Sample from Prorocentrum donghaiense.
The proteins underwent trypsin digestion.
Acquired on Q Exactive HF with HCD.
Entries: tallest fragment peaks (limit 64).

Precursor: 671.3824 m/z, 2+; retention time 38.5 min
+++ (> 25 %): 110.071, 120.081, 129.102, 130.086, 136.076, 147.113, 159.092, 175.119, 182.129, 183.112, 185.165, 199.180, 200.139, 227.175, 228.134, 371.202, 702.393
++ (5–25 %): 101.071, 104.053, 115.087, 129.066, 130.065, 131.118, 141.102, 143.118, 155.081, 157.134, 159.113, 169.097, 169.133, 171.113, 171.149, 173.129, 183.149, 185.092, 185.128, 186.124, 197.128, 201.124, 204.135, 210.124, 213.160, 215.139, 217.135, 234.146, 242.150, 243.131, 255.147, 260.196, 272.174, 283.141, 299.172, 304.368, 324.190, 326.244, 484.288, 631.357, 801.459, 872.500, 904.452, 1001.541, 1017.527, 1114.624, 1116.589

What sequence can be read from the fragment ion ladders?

The precursor appears at m/z 671.3824 with charge 2+; its neutral mass is 1340.750 Da.

Take water plus a proton (19.018) as the start and read the y series from the C-terminus:
y1 147.113: +128.095 = K
y2 234.146: +87.033 = S
y3 371.202: +137.056 = H
y4 484.288: +113.086 = L/I
y5 631.357: +147.069 = F
y6 702.393: +71.036 = A
y7 801.459: +99.066 = V
y8 872.500: +71.041 = A
y9 1001.541: +129.041 = E
y10 1114.624: +113.083 = L/I
What is left from the last y ion to MH+: 227.13 = a mass that would fit A + R, or L/I + N, or Q + V

The steps fix [gap 227.13]LEAVAFLHSK, where a mass stands for residues that they leave open. Any L could be I.

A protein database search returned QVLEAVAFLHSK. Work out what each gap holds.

Gap 227.13 -> QV (227.127)
Calculated mass 1340.745 Da; observed 1340.750 Da.

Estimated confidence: secure
Identified fragments: 147.113 is y_1+; 234.146 is y_2+; 371.202 is y_3+; 484.288 is y_4+; 631.357 is y_5+; 702.393 is y_6+; 801.459 is y_7+; 872.500 is y_8+; 1001.541 is y_9+; 1114.624 is y_10+; 228.134 is b_2+; 129.102 is y_1-H2O+; 130.086 is y_1-NH3+; 210.124 is b_2-H2O+; 324.190 is b_3-NH3+; 101.071 is a_1+; 200.139 is a_2+; 242.150 is internal-AVA; 110.071 is imm H; 120.081 is imm F